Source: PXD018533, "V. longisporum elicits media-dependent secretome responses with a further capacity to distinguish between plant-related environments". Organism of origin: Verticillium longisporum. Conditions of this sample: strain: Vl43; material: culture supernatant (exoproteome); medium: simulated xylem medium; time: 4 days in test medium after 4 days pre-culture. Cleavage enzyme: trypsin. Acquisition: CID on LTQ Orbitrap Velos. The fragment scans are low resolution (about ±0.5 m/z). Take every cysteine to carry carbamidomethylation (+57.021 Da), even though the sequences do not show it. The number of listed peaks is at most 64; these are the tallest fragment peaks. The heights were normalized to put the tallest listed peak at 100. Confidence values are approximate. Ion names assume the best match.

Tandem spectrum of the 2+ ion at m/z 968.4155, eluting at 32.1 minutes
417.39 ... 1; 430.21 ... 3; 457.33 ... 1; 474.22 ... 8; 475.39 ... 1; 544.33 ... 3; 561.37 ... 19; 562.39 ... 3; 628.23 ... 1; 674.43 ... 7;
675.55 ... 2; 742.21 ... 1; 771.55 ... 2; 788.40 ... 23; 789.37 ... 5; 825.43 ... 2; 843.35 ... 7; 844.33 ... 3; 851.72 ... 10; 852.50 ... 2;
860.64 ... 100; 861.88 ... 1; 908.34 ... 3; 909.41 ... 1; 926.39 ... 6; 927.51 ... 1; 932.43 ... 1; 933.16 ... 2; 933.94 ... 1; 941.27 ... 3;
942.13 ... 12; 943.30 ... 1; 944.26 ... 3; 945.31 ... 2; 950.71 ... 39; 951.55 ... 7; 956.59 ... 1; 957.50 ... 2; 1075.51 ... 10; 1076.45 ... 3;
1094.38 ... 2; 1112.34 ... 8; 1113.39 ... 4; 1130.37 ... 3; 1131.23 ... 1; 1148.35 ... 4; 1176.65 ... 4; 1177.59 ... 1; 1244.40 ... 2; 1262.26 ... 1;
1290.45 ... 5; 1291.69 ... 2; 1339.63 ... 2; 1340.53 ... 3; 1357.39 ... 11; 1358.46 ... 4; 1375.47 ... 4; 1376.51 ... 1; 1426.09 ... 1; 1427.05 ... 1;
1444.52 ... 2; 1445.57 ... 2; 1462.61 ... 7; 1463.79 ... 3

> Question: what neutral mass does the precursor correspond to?
It comes to 1934.816 Da, via (m/z − 1.00728) × 2.

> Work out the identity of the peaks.
y_6 = 561.37 | y_7 = 674.43 | y_8 = 788.40 | y_10 = 1075.51 | y_11 = 1176.65 | y_12 = 1290.45 | y_16^2 = 860.64 | b_10 = 1148.35 | b_12 = 1375.47 | y_6-NH3 = 544.33 | y_9-NH3 = 957.50 | b_8-H2O = 843.35 | b_9-H2O = 944.26 | b_10-H2O = 1130.37 | b_12-H2O = 1357.39 | y_16-H2O^2 or y_16-NH3^2 = 851.72 | y_6 M+1 = 562.39 | y_7 M+1 = 675.55 | y_8 M+1 = 789.37 | y_10 M+1 = 1076.45 | b_10-H2O M+1 = 1131.23 | y_11 M+1 = 1177.59 | b_12 M+1 = 1376.51

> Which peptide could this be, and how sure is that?
ESPCGDNTTWNLSGNGAR - confident

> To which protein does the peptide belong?
Right handed beta helix domain-containing protein (HYQ45_008337, A0A8I2ZLP5), residues 335 to 352; the same sequence is also encoded elsewhere (other genes: 2).

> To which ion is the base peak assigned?
The ion y_16^2 accounts for m/z 860.64: the last 16 residues (PCGDNTTWNLSGNGAR), charge 2+.

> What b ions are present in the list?
b10 and b12.

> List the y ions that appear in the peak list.
y6, y7, y8, y10, y11, y12 and y16.